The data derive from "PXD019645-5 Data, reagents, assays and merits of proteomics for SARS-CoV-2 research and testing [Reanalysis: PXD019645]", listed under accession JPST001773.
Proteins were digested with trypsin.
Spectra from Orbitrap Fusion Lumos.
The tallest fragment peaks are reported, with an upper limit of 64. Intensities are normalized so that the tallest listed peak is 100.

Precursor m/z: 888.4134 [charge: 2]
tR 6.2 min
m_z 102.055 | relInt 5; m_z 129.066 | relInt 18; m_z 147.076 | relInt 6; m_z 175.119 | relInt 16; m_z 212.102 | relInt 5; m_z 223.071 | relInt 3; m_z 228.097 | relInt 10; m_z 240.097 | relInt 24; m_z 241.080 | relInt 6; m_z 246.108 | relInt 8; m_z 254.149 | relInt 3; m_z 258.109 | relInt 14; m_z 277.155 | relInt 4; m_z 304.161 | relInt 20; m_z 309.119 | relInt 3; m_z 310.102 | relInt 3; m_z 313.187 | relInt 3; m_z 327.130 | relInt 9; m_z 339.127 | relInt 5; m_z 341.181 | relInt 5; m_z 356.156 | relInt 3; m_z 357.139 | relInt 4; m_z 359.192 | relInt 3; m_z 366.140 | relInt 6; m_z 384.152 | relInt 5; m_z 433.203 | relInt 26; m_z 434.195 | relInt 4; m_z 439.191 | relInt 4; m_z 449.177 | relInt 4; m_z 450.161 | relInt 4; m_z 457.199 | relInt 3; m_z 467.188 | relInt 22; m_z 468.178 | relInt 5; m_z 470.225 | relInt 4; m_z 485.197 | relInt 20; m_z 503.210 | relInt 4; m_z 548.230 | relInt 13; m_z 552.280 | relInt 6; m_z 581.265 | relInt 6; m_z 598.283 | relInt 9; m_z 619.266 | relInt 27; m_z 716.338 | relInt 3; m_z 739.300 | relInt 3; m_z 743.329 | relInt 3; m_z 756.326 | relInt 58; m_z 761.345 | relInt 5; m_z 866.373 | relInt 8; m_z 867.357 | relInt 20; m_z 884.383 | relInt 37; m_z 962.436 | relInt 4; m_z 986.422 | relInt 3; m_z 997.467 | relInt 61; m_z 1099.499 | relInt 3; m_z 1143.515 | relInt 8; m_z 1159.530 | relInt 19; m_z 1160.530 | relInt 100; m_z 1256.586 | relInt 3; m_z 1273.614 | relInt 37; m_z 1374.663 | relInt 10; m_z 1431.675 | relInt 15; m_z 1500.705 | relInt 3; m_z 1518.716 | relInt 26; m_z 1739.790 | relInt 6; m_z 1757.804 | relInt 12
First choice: EQSGTIYLQHADEER - 0.99
PTMs: none
Chemical formula: C74H114N22O29
Backbone bonds with an ion: 13 of 14
Measured neutral mass: 1774.812 Da
Order not shown by the fragments: E1-Q2
Annotation: [(1160.530, "y9"), (997.467, "y8"), (756.326, "y6"), (1273.614, "y10"), (884.383, "y7"), (619.266, "y5"), (433.203, "y3"), (1518.716, "y13"), (240.097, "b2-H2O"), (304.161, "y2"), (867.357, "y7-NH3"), (485.197, "b5-H2O"), (175.119, "y1"), (1431.675, "y12"), (258.109, "b2"), (548.230, "y4"), (1374.663, "y11"), (228.097, "int SGT-H2O"), (598.283, "b6-H2O"), (327.130, "b3-H2O"), (866.373, "y7-H2O"), (246.108, "int SGT"), (241.080, "b2-NH3"), (384.152, "b4-H2O"), (102.055, "a1"), (761.345, "b7-H2O"), (503.210, "b5"), (277.155, "int IY"), (1500.705, "y13-H2O"), (739.300, "y6-NH3"), (1256.586, "y10-NH3"), (359.192, "int SGTI")]